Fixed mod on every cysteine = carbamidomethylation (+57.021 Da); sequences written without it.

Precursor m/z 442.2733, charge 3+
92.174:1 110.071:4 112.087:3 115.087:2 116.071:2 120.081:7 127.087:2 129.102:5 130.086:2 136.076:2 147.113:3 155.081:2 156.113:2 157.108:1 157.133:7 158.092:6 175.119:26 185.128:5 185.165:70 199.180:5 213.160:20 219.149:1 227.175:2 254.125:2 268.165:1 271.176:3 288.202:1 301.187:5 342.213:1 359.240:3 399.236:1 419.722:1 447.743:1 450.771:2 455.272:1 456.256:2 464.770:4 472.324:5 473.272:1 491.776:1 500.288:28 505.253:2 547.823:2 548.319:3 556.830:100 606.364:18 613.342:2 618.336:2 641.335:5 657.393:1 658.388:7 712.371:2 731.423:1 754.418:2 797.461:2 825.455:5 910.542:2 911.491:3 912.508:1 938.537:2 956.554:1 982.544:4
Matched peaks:
mz,ion
112.087,immonium R-NH3
157.108,y1-H2O
157.133,internal-IA-CO
158.092,y1-NH3
175.119,y1
185.128,internal-IA
185.165,a2
213.160,b2
271.176,y2-NH3
288.202,y2
301.187,y5(2+)
342.213,y3-NH3
359.240,y3
399.236,y7-NH3(2+)
455.272,internal-IANR
456.256,y8-NH3(2+)
464.770,y8(2+)
472.324,y4
491.776,y9-NH3(2+)
500.288,y9(2+)
547.823,y10-H2O(2+)
548.319,y10-NH3(2+)
556.830,y10(2+)
606.364,y11(2+)
658.388,y6
797.461,y7-NH3
982.544,y9-NH3
Candidate: LVIANRGEIALR (99%)
Precursor mass error: -0.5 ppm
Cleavages seen: 10 of 11
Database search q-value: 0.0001
Source protein: Biotin carboxylase (accC, B6ENA2)
Protein positions: 5-16
Residues the ladder does not order: N5-R6

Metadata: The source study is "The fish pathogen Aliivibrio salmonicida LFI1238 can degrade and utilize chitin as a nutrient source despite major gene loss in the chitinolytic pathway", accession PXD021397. This sample is of Aliivibrio salmonicida LFI1238 origin. The sample was digested using trypsin. Recorded with HCD fragmentation (instrument: Q Exactive).